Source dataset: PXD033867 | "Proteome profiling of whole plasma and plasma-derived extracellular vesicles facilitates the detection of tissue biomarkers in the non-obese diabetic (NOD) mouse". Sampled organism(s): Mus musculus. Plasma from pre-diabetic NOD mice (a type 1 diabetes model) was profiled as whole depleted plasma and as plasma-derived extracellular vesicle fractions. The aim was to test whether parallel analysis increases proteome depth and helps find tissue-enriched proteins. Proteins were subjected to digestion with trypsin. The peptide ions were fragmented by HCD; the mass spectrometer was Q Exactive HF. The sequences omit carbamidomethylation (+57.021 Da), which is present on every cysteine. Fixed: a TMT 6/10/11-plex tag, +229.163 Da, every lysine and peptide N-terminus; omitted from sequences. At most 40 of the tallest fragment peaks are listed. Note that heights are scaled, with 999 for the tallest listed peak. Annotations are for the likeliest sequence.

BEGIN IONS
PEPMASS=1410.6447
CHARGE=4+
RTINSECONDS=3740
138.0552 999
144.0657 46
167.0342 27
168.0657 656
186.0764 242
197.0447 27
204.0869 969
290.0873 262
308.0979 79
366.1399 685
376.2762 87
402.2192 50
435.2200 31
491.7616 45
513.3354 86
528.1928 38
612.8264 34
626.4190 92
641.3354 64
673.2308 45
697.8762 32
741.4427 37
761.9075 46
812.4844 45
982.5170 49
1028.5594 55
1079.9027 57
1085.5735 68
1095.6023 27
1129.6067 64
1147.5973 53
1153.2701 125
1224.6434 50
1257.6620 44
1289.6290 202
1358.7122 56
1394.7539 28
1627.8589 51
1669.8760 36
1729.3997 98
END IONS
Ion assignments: 376.2762 -> y1+ +K, 513.3354 -> y2+ +H, 626.4190 -> y3+ +I, 741.4427 -> y4+ +D, 812.4844 -> y5+ +A, 1028.5594 -> y7+ +SE, 1129.6067 -> y8+ +T, 1257.6620 -> y9+ +Q, 1358.7122 -> y10+ +T, 402.2192 -> b2+ +GD, 435.2200 -> b6++, 982.5170 -> b7+ +I, 491.7616 -> b7++, 1095.6023 -> b8+ +L, 1224.6434 -> b9+ +E, 612.8264 -> b9++, 641.3354 -> b10++ +G, 1394.7539 -> b11+ +L, 697.8762 -> b11++, 761.9075 -> b12++ +Q, 1669.8760 -> b13+ +F, 138.0552 -> HexNAc fragment, 144.0657 -> HexNAc fragment, 168.0657 -> HexNAc-2H2O, 186.0764 -> HexNAc-H2O, 204.0869 -> HexNAc, 366.1399 -> HexHexNAc, 528.1928 -> Hex2HexNAc, 1085.5735 -> Y0+++, 1153.2701 -> Y1+++, 1627.8589 -> Y0++, 1729.3997 -> Y1++
Sequences that fit:
* GDTHTQILEGLQFNLTQTSEADIHK, glycosylated (about 2385 Da of glycan, composition uncertain) (90%)
Measured neutral mass: 5638.550 Da